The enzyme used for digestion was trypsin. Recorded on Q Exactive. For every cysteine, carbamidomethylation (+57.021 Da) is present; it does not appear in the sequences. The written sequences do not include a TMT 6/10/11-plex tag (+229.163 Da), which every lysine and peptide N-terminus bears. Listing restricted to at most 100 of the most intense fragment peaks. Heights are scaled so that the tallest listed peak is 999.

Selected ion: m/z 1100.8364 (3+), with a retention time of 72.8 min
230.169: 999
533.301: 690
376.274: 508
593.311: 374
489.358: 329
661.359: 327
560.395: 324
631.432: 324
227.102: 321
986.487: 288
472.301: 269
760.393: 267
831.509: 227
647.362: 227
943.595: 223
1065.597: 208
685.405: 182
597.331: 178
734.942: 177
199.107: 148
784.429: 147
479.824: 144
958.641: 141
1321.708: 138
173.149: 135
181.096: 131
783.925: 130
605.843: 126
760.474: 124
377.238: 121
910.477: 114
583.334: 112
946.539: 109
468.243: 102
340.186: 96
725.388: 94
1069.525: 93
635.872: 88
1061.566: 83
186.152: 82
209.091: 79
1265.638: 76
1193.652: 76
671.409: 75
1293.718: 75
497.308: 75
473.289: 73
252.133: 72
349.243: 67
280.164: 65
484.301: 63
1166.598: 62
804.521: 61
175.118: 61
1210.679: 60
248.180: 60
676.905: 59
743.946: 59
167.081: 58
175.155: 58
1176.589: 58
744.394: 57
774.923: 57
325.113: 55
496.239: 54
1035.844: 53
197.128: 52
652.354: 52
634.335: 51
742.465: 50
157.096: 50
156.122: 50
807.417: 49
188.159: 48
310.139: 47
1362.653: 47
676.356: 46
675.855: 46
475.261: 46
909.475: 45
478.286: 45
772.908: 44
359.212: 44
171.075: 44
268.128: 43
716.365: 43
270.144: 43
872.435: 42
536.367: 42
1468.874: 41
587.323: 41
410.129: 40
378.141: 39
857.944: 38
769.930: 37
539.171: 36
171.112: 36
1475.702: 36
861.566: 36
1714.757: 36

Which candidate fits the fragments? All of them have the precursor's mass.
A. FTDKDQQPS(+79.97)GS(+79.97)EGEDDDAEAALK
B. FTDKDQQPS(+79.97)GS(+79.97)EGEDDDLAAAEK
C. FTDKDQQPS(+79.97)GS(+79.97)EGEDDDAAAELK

A, sequence FTDKDQQPS(+79.97)GS(+79.97)EGEDDDAEAALK. Series b and y, matched ions: 19 for A, 15 for B and 17 for C.

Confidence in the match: 99%
Fragment annotation: tag ion at 230.169 | b5++ at 533.301 | y1 at 376.274 | b3 at 593.311 | y2 at 489.358 | b7++ at 661.359 | y3 at 560.395 | y4 at 631.432 | y6 at 831.509 | b5 at 1065.597 | b6++ at 597.331 | b7 at 1321.708 | y5 at 760.474 | b1 at 377.238 | y7 at 946.539 | y8 at 1061.566 | b6 at 1193.652 | a7 at 1293.718 | a1 at 349.243 | y9 at 1176.589 | b9-H3PO4++ at 744.394 | b7-H2O++ at 652.354 | y5-H2O at 742.465 | y11 at 1362.653 | b2 at 478.286 | b10-H3PO4++ at 772.908